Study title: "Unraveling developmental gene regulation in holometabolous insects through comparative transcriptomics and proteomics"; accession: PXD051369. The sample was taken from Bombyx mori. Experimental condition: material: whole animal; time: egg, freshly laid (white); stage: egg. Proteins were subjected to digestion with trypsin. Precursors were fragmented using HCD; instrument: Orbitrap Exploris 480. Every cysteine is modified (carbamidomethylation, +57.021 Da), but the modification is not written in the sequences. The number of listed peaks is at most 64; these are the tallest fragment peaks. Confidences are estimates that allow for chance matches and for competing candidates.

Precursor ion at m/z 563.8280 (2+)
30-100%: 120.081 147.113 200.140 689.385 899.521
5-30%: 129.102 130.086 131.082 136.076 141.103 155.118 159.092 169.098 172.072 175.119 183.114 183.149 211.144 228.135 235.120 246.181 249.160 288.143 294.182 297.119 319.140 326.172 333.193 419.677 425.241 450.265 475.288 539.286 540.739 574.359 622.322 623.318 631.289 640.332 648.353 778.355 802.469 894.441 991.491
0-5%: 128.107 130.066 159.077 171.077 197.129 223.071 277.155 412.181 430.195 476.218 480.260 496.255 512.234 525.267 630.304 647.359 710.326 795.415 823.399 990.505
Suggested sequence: NIPIDVNTIK
Match confidence: 0.99
PTMs: none
Molecular formula: C50H87N13O16
Theoretical neutral mass: 1125.6394 Da
Mass error: +1.8 ppm
Share of listed intensity explained: 45%
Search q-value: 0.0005
Residues whose order the peaks leave open: N1-I2, N7-I9
Assignments: 129.10 -> y1-H2O, 130.09 -> y1-NH3, 147.11 -> y1, 200.14 -> a2, 228.14 -> b2, 326.17 -> int(PID), 425.24 -> int(PIDV), 430.20 -> int(DVNT), 450.27 -> y8++, 475.29 -> y4, 539.29 -> int(PIDVN), 574.36 -> y5, 640.33 -> int(PIDVNT), 689.39 -> y6, 802.47 -> y7, 899.52 -> y8